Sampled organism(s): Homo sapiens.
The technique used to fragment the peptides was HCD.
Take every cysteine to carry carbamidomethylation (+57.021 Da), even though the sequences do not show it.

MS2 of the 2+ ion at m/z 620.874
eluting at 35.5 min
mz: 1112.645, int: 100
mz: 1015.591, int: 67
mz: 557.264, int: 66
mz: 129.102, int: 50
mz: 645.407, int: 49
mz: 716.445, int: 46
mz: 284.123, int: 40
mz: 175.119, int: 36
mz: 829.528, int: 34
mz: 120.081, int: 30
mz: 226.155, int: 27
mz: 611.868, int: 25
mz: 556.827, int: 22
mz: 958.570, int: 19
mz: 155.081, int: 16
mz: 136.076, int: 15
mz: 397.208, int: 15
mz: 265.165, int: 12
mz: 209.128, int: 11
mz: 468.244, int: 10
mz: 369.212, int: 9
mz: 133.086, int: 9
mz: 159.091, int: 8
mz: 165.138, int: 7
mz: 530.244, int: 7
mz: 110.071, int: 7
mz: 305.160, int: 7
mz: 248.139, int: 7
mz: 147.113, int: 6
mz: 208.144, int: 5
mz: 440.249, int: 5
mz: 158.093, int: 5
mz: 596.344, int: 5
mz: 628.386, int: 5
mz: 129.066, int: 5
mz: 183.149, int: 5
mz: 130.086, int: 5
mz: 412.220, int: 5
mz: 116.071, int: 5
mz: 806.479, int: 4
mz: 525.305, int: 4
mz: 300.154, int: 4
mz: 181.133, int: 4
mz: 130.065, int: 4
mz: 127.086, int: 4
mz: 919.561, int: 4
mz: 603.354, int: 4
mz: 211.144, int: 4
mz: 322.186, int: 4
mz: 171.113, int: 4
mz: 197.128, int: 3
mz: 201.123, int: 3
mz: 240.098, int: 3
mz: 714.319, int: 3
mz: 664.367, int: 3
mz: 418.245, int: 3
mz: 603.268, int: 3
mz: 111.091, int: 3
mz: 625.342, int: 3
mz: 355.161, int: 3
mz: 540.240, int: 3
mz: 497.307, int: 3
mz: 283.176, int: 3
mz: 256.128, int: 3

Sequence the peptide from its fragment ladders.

Neutral mass 1239.733 Da (precursor m/z 620.874, 2+).

In the y series, reading runs from the C-terminus and begins at water plus a proton (19.018):
y1 175.119: +156.101 = R
y2 322.186: +147.067 = F
y? 645.407: +323.221 = a stretch that the mass alone does not identify
y? 716.445: +71.038 = A
y? 829.528: +113.083 = L/I
y? 958.570: +129.042 = E
y? 1015.591: +57.021 = G
y? 1112.645: +97.054 = P
Gap from the last y ion to MH+: 128.10 = K

b-ion series, N-terminus onward, starting at 1.007 (a proton):
b2 226.155: +225.148 = a gap, perhaps K + P
b3 283.176: +57.021 = G
b4 412.220: +129.044 = E
b5 525.305: +113.085 = L/I
b6 596.344: +71.039 = A
b8 806.479: +210.135 = a gap, perhaps L/I + P
b9 919.561: +113.082 = L/I
MH+ less water exceeds the last b ion by 303.17, corresponding to a gap, perhaps F + R

The steps fix KPGELA[210.135 Da]LFR, where a mass stands for residues that they leave open. Leu and Ile weigh the same, so both are written L.

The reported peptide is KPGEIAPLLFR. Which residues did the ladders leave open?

210.135 Da is PL, whose residues add up to 210.137.
The peptide's calculated mass is 1239.734 Da.

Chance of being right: 0.99
Assignments:
| m/z | ion |
|---|---|
| 120.08 | imm. F |
| 127.09 | internal-PG-CO |
| 155.08 | internal-PG |
| 158.09 | y1-NH3+ |
| 175.12 | y1+ |
| 183.15 | internal-PL-CO |
| 208.14 | b2-H2O+ |
| 209.13 | b2-NH3+ |
| 211.14 | internal-PL |
| 226.16 | b2+ |
| 265.17 | b3-H2O+ |
| 283.18 | b3+ |
| 284.12 | internal-PGE |
| 300.15 | internal-GEI |
| 305.16 | y2-NH3+ |
| 322.19 | y2+ |
| 397.21 | internal-PGEI |
| 412.22 | b4+ |
| 418.25 | y3-NH3+ |
| 468.24 | internal-PGEIA |
| 497.31 | a5+ |
| 525.31 | b5+ |
| 556.83 | y10++ |
| 596.34 | b6+ |
| 611.87 | precursor-H2O++ |
| 628.39 | y5-NH3+ |
| 645.41 | y5+ |
| 716.45 | y6+ |
| 806.48 | b8+ |
| 829.53 | y7+ |
| 919.56 | b9+ |
| 958.57 | y8+ |
| 1015.59 | y9+ |
| 1112.65 | y10+ |